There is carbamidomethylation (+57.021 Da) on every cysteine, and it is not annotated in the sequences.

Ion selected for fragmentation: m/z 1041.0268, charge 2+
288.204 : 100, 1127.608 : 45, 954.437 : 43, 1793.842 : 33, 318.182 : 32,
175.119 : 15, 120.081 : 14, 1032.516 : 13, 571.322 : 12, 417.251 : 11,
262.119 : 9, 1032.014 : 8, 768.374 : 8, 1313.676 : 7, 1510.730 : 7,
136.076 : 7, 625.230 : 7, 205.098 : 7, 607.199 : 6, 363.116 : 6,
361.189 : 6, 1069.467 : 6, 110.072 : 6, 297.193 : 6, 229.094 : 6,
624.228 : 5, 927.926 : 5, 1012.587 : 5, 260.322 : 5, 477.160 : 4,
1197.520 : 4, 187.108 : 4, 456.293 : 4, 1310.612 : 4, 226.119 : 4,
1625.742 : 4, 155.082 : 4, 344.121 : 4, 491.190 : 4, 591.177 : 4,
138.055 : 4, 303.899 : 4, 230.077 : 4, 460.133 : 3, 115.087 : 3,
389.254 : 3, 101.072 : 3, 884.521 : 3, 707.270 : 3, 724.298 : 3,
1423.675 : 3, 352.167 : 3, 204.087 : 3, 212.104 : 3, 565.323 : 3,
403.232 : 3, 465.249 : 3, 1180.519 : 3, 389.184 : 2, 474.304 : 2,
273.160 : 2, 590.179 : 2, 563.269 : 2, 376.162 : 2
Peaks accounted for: 175.119: y1; 288.204: y2; 403.232: y3; 768.374: y6; 954.437: y8; 1069.467: y9; 1197.520: y10; 1310.612: y11; 1423.675: y12; 1510.730: y13; 1625.742: y14; 187.108: b2; 456.293: b4; 571.322: b5; 884.521: b8; 1012.587: b9; 1127.608: b10; 1313.676: b12; 1793.842: b16; 1032.014: prec-H2O^2; 1032.516: prec-NH3^2; 101.072: immonium Q; 120.081: immonium F
Plausible peptides:
- SVIRDSLLQDGEFSMDLR (almost certain, 99%)
Calculated mass: 2080.0259 Da
Share of listed intensity explained: 63%

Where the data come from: The sample is from Homo sapiens. Recorded for this sample: material: stimulated saliva; extract: LysC and trypsin digest; method: nano-LC C18 reversed phase, Q Exactive HF, top12 DDA HCD. Peptides were fragmented with HCD.